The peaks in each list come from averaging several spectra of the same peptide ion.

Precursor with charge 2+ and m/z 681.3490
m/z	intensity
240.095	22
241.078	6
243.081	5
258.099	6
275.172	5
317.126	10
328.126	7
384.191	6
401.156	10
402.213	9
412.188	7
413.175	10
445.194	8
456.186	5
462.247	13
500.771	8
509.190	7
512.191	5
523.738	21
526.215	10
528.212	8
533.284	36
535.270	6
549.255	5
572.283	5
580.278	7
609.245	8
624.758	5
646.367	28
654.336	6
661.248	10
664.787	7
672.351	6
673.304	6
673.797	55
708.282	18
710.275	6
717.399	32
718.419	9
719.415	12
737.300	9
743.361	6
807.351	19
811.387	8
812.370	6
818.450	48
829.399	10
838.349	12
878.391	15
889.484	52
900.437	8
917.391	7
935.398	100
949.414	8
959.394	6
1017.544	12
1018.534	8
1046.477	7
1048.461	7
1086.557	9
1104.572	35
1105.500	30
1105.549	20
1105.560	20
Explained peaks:
- y4, 462.25
- y5 +A, 533.28
- y6 +L, 646.37
- y7 +A, 717.40
- y8 +T, 818.45
- y9 +A, 889.48
- y10 +Q, 1017.54
- y11 +S, 1104.57
- b8, 829.40
- b9 +A, 900.44
- y11-H2O, 1086.56
- b2-H2O, 240.10
- b2-NH3, 241.08
- b5-H2O, 526.22
- b8-H2O, 811.39
- b8-NH3, 812.37
- y10+i, 1018.53
- y11+i, 1105.56
Suggested sequence: EQSQATALASLDK
Confidence: 99%
Mods: none
Molecular formula: C56H96N16O23
Intensity explained: 40%
Order not fixed by the main ion series: E1-Q2, S10-K13

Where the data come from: In terms of species, the sample is from Zea mays. Dissociation method: CID.